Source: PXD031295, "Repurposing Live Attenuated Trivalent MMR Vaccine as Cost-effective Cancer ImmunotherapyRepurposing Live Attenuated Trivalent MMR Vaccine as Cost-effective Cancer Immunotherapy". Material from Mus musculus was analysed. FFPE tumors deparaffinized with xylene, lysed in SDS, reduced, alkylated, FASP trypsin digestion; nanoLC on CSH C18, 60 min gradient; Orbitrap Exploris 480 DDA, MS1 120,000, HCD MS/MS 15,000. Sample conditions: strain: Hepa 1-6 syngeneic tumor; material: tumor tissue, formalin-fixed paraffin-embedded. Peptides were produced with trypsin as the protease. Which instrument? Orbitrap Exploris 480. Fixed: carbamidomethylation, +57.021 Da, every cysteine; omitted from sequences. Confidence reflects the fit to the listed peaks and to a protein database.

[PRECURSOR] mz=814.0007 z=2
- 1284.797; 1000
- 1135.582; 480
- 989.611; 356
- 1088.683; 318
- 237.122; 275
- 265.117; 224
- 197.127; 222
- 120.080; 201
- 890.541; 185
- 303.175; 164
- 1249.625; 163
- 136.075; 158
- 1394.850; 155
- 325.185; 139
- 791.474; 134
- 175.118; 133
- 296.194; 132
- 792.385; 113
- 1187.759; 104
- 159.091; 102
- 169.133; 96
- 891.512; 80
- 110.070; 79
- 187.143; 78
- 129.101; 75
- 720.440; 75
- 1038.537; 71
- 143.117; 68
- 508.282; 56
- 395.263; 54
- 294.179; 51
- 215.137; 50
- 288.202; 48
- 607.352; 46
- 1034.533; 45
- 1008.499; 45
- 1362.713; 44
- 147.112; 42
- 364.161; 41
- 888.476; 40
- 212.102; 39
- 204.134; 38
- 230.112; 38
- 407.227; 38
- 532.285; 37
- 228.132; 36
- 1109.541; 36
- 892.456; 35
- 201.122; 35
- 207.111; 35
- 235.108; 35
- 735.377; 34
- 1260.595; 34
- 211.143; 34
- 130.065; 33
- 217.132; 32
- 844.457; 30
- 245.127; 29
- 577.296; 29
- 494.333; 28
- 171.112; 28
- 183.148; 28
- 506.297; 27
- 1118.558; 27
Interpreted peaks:
175.12  y1 +R
508.28  y4 +GLY
607.35  y5 +V
720.44  y6 +I
791.47  y7 +A
890.54  y8 +V
989.61  y9 +V
1088.68  y10 +V
1187.76  y11 +V
1284.80  y12 +P
215.14  b2 +IT
197.13  b2-H2O
325.19  b3-H2O
187.14  a2
143.12  int. VA-CO
171.11  int. VA
212.10  int. TQ-H2O
230.11  int. TQ
296.19  int. PVV
395.26  int. PVVV
494.33  int. PVVVV
136.08  immonium Y
What it could be:
- ITQPVVVVAIVGLYR - 98%
Theoretical neutral mass: 1625.9869 Da
Error: -0.0 ppm
Matched intensity: 51%
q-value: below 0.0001
Residues whose order the peaks leave open: I1-T2, G12-Y14